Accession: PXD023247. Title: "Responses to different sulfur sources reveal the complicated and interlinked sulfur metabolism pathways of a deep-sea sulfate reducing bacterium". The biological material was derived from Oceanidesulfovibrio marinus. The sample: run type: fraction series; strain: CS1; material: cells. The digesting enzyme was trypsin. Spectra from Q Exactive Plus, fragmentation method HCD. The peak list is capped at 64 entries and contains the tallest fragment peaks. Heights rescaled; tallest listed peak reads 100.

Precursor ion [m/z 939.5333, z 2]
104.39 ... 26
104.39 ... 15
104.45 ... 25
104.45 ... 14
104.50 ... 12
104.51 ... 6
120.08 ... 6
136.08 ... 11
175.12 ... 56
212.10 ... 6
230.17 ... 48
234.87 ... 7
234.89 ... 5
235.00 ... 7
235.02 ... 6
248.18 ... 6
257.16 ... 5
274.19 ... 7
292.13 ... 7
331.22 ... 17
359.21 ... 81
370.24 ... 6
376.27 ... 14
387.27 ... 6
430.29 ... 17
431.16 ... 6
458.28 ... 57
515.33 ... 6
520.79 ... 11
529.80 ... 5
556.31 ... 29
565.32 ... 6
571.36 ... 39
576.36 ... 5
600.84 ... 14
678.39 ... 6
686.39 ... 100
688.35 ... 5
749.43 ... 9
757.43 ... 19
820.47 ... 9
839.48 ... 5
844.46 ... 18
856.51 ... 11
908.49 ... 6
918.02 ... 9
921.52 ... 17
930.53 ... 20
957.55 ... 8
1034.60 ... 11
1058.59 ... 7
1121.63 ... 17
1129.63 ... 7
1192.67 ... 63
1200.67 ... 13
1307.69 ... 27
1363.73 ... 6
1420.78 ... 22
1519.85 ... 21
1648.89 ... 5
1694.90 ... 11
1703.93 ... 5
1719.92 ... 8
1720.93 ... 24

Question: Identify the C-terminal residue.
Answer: Arginine (R).

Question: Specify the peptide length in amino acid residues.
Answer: A total of 15 residues.

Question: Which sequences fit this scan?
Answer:
- [+229.1629]-EVLDASLTAAYQLVR (0.99)

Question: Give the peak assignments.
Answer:
136.08	imm Y
175.12	y_1
230.17	whole tag
257.16	y_2-NH3
274.19	y_2
292.13	internal YQ
331.22	a_1
359.21	b_1
370.24	y_3-NH3
387.27	y_3
430.29	a_2
458.28	b_2
515.33	y_4
571.36	b_3
678.39	y_5
686.39	b_4
749.43	y_6
757.43	b_5
820.47	y_7
844.46	b_6
921.52	y_8
930.53	prec-H2O++
957.55	b_7
1034.60	y_9
1058.59	b_8
1121.63	y_10
1129.63	b_9
1192.67	y_11
1200.67	b_10
1307.69	y_12
1363.73	b_11
1420.78	y_13
1519.85	y_14
1703.93	b_14

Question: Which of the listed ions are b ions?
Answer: b1, b2, b3, b4, b5, b6, b7, b8, b9, b10, b11 and b14.

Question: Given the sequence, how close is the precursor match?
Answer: The calculated m/z is 939.5303, so the error is +3.2 ppm.

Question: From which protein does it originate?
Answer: SDR family NAD(P)-dependent oxidoreductase (E8L03_09485, A0ABX6NEX9), residues 107 to 121; the same sequence is also encoded elsewhere (other genes: 1).